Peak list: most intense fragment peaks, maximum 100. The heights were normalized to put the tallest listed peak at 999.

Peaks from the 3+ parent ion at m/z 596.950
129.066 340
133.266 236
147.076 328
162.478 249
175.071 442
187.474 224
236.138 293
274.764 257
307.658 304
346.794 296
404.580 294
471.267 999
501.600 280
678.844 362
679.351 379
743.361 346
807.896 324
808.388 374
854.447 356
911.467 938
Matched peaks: y4 (471.267), y4²⁺ (236.138), y8 (854.447), y9 (911.467), y13²⁺ (678.844), y14²⁺ (743.361), b2 (175.071), a2 (147.076), y13²⁺ iso1 (679.351)
Peptide: SSEESTEKGPTGQPQAR (good)
Modified residues: none; Molecular formula: C71H117N23O31; Calculated monoisotopic mass: 1787.8286 Da; Matched intensity: 58%; From protein: CDKN1A interacting zinc finger protein 1 (Ciz1, Q8VEH2); Position in protein: 262-278; Species: Mus musculus; Order not shown by the fragments: S5-K8, P10-Q13, P14-R17

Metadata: Source species: Mus musculus. Testis lysed in 0.5% DDM, anti-SPPL2c sepharose immunoprecipitation, on-bead trypsin then Lys-C digestion, C18 desalting; nanoLC (120 min gradient) on Q Exactive HF, DDA Top10; Progenesis QIP label-free quantification. Sample details: material: testis; treatment: immunoprecipitation with anti-SPPL2c beads; extract: 0.5% DDM lysate, on-bead tryptic digest. The peptides result from digestion with trypsin. The peptides were measured on Q Exactive HF.